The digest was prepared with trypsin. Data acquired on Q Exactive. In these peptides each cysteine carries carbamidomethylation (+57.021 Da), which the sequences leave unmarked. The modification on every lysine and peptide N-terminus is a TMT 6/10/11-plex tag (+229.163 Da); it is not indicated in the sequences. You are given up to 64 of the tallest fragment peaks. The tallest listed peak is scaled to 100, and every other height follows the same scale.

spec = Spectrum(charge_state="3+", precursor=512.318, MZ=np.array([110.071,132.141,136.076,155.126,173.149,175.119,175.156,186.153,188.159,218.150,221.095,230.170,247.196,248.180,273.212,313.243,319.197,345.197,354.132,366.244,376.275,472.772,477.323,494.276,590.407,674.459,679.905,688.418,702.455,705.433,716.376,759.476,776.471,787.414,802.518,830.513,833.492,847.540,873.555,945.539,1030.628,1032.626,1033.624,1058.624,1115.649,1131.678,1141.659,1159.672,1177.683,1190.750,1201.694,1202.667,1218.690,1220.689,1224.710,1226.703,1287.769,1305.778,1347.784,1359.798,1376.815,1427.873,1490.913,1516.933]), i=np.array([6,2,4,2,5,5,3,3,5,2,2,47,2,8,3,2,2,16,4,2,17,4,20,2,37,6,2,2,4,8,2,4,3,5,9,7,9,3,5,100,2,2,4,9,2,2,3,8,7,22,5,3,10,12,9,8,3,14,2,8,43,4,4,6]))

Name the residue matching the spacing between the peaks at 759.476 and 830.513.
Peak-to-peak difference 71.037; matches alanine (A), residue mass 71.037.

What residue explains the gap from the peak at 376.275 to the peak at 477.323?
The gap is 101.048, which matches threonine (T), residue mass 101.048.

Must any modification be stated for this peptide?
No, none.

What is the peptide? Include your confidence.
DKGADITK
ID confidence: secure
Competing matches: n/a

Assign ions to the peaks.
945.539 b(5); 230.170 cleaved tag; 590.407 y(3); 1190.750 y(7); 477.323 y(2); 376.275 y(1); 345.197 b(1); 1058.624 b(6); 802.518 a(4); 833.492 y(6); 1159.672 b(7); 705.433 y(4); 830.513 b(4); 674.459 a(2); 702.455 b(2); 759.476 b(3); 1141.659 b(7)-H2O; 776.471 y(5); 1030.628 a(6); 1131.678 a(7)